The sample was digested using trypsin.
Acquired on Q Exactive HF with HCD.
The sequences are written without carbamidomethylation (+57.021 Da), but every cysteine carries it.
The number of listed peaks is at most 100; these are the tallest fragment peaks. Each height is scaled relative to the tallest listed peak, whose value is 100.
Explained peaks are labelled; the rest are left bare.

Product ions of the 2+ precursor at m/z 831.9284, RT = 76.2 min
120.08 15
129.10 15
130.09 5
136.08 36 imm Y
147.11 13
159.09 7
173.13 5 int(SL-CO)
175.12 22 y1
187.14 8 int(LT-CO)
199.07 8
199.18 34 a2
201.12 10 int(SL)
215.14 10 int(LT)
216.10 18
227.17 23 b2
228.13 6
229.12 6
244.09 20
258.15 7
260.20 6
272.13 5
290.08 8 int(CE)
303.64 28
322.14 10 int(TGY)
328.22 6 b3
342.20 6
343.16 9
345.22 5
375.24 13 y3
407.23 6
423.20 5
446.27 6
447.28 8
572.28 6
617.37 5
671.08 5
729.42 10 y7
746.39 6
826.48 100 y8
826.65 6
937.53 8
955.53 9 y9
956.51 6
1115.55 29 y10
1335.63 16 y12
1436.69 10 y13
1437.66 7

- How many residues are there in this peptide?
  The peptide is 15 residues long.

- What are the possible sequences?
  1) LLTGYCEPPTGVSLR: 99%

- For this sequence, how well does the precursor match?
  The error is -1.5 ppm relative to the theoretical m/z of 831.9296.